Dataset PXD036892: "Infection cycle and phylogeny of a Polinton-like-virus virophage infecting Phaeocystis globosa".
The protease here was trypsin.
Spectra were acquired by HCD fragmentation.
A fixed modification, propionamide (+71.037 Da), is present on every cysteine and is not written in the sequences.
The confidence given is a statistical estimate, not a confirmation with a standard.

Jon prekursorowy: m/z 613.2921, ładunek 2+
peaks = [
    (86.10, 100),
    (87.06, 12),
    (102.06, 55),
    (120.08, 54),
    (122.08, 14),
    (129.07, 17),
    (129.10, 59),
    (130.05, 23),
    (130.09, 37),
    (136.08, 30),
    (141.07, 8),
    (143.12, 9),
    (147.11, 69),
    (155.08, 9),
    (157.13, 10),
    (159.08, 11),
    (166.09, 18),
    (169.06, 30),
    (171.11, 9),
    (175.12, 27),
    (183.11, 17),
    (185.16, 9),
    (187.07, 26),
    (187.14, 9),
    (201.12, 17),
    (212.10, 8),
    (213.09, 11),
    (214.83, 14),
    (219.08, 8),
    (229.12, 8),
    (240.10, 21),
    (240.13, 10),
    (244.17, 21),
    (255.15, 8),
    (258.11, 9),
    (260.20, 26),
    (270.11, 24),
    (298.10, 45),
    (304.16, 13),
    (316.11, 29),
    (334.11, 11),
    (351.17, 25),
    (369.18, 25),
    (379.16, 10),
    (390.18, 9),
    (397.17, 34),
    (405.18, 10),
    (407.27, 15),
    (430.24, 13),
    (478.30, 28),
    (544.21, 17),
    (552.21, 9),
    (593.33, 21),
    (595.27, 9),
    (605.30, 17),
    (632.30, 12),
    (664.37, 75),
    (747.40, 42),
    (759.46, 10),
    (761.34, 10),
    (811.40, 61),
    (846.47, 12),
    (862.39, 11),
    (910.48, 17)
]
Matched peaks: 147.11 y1 +K, 260.20 y2 +I, 407.27 y3 +F, 478.30 y4 +A, 593.33 y5 +D, 664.37 y6 +A, 811.40 y7 +M(ox), 910.48 y8 +V, 187.07 b2 +EG, 316.11 b3 +E, 129.10 y1-H2O, 130.09 y1-NH3, 747.40 y7-CH4SO, 846.47 y8-CH4SO, 169.06 b2-H2O, 298.10 b3-H2O, 397.17 b4-H2O, 544.21 b5-H2O, 102.06 a1, 159.08 a2, 201.12 EV-CO internal, 219.08 M(ox)A internal, 229.12 EV internal, 258.11 ADA internal, 334.11 M(ox)AD internal, 86.10 imm. L/I, 120.08 imm. F
Peptide call: EGEVM(ox)ADAFIK (very strong)
PTMs: oxidation on M5 | Elemental formula: C53H84N12O19S | Calculated mass: 1224.5696 Da | Explained intensity: 64% | Cleavages seen: 9 of 10 | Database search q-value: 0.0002 | Observed mass: 1224.570 Da